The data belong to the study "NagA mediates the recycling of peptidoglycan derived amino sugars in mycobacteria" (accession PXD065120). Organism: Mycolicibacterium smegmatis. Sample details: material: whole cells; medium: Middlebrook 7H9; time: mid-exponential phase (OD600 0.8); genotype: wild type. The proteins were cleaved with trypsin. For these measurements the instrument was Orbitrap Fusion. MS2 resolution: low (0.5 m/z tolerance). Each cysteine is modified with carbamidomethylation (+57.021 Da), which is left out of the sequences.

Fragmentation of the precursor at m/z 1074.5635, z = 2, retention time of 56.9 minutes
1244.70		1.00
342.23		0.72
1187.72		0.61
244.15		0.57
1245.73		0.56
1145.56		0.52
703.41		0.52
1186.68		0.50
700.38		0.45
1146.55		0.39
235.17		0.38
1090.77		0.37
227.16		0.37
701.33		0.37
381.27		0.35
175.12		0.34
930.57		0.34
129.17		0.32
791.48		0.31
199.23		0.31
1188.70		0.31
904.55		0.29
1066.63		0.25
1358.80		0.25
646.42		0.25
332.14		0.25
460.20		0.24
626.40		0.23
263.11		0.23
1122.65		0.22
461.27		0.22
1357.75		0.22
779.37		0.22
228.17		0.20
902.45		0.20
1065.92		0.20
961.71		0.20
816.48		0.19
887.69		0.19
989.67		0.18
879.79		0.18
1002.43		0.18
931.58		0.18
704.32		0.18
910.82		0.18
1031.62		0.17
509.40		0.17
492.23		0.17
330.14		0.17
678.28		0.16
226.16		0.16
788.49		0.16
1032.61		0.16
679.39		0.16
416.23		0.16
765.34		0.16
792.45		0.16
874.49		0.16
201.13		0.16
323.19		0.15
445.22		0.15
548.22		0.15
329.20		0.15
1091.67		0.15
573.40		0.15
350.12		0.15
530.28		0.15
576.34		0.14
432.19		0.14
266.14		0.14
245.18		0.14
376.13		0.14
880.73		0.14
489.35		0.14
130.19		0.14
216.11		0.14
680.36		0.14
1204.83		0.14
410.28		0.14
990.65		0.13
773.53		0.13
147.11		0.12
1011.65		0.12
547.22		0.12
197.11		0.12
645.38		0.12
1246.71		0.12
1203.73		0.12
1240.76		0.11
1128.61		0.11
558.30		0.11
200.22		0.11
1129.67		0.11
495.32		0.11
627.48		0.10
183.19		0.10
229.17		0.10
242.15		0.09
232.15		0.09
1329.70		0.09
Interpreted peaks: 1244.70: y11, 342.23: b3, 244.15: y2, 1245.73: y11 isotope, 1145.56: y10, 703.41: y6, 1146.55: y10 isotope, 227.16: b2, 381.27: y3, 930.57: y8, 129.17: y1-18, 791.48: b7, 199.23: a2, 904.55: b8, 646.42: y5, 1357.75: y12, 961.71: y17(2+), 816.48: y7, 931.58: y8 isotope, 704.32: y6 isotope, 1031.62: y9, 509.40: y4, 226.16: y2-18, 792.45: b7 isotope, 573.40: y10(2+), 576.34: b5, 489.35: b4, 773.53: b7-18, 147.11: y1, 645.38: b6-18, 1128.61: y10-17, 558.30: b5-18
Suggested sequence: LLDFSSQLVNTNIGHQHPK
Confidence: 0.99
Elemental formula: C95H150N28O29
Explained intensity: 43%
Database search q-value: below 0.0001
Protein match: Adenosylmethionine--8-amino-7-oxononanoate transaminase (MSMEG_2450, A0QV52)
Position in protein: 65-83
Species: Mycolicibacterium smegmatis
Observed mass: 2147.112 Da
Residues the ladder does not order: S6-Q7